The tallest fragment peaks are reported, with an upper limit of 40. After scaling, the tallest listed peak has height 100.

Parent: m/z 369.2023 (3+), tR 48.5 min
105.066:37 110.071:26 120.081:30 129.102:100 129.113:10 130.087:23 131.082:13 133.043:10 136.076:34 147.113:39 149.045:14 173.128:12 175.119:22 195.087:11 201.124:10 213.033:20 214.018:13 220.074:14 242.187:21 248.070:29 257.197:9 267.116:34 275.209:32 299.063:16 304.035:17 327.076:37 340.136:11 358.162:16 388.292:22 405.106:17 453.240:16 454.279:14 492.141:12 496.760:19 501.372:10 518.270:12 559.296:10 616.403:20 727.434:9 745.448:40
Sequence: ISC[+57.0215]EDILKK
P(correct): 0.99
Bonds covered: 8 of 8; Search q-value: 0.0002; Protein: HP0268 domain-containing protein (HCBAA847_2131, A0AAI8MKS3); Precursor neutral mass: 1104.585 Da
What each peak is: 129.102 -> y1-H2O, 745.448 -> y6, 147.113 -> y1, 275.209 -> y2, 130.087 -> y1-NH3, 388.292 -> y3, 616.403 -> y5, 496.760 -> y8²⁺, 405.106 -> int. C[+57.0215]ED, 453.240 -> y7²⁺, 358.162 -> int. EDI, 173.128 -> a2, 492.141 -> int. SC[+57.0215]ED, 201.124 -> b2, 133.043 -> imm(C(cam)), 501.372 -> y4, 727.434 -> y6-H2O, 257.197 -> y2-H2O

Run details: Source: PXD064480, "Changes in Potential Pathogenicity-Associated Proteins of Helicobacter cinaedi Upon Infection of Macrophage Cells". In terms of species, the sample is from Helicobacter cinaedi CCUG 18818 = ATCC BAA-847. Conditions of this sample: strain: ATCC BAA-847. Protein cleavage by trypsin. Acquisition instrument: Q Exactive HF.